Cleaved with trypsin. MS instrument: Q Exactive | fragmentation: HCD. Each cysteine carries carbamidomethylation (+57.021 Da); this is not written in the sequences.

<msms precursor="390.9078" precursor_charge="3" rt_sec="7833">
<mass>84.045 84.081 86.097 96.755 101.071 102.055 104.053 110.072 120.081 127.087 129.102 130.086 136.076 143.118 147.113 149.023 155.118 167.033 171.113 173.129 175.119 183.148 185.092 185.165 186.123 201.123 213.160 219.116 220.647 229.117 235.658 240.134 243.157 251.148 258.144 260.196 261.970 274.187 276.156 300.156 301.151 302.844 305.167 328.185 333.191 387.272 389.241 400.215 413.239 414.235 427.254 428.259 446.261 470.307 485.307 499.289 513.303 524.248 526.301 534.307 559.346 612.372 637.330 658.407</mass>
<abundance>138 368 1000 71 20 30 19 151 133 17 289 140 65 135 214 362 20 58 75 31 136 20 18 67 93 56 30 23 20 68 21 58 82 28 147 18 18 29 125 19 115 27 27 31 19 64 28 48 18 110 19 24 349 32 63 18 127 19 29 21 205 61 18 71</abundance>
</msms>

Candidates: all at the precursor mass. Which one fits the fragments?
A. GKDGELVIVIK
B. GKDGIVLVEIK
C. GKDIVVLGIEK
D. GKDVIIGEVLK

Choose C, GKDIVVLGIEK. Per candidate, the matched b and y ions number 4 for A, 5 for B, 11 for C and 7 for D.

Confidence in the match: 99%
Matched peaks: 86.097 -> imm L/I | 84.081 -> imm K-NH3 | 446.261 -> y4+ | 129.102 -> y1-H2O+ | 147.113 -> y1+ | 559.346 -> y5+ | 258.144 -> y2-H2O+ | 130.086 -> y1-NH3+ | 84.045 -> imm E-H2O | 143.118 -> int. LG-CO | 513.303 -> b5+ | 276.156 -> y2+ | 301.151 -> b3+ | 414.235 -> b4+ | 186.123 -> b2+ | 171.113 -> int. LG | 658.407 -> y6+ | 229.117 -> int. DI | 185.165 -> int. IV-CO | 485.307 -> a5+ | 612.372 -> b6+ | 201.123 -> int. DI-CO | 328.185 -> int. DIV | 213.160 -> int. IV | 102.055 -> imm E | 389.241 -> y3+ | 427.254 -> int. DIVV | 300.156 -> int. GIE | 413.239 -> int. LGIE